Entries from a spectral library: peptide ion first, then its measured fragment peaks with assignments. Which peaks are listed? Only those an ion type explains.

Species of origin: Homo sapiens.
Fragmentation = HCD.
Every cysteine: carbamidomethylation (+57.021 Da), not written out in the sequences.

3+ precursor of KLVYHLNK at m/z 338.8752
110.072 57 H immonium
129.103 72 y1-H2O
130.087 19 y1-NH3
136.076 42 Y immonium
147.113 25 y1
185.165 64 int(LV-CO)
213.160 23 int(LV)
223.156 8 int(HL-CO)
225.160 14 b2-NH3
244.130 10 y2-NH3
251.151 15 int(HL)
256.153 14 y4++
261.156 28 y2
301.130 30 int(YH)
312.679 14 b5-NH3++
324.227 16 b3-NH3
333.200 100 precursor-NH3+++
374.240 42 y3
387.220 24 y6++
400.198 16 int(VYH)
414.213 22 int(YHL)
426.244 14 b7-NH3++
435.250 15 y7-NH3++
443.762 31 y7++
487.294 13 b4-NH3
511.299 37 y4
513.281 11 int(LVYH)
528.260 8 int(YHLN)
624.350 9 b5-NH3
657.338 10 y5-NH3
674.363 84 y5
773.434 20 y6
Estimated probability: 0.99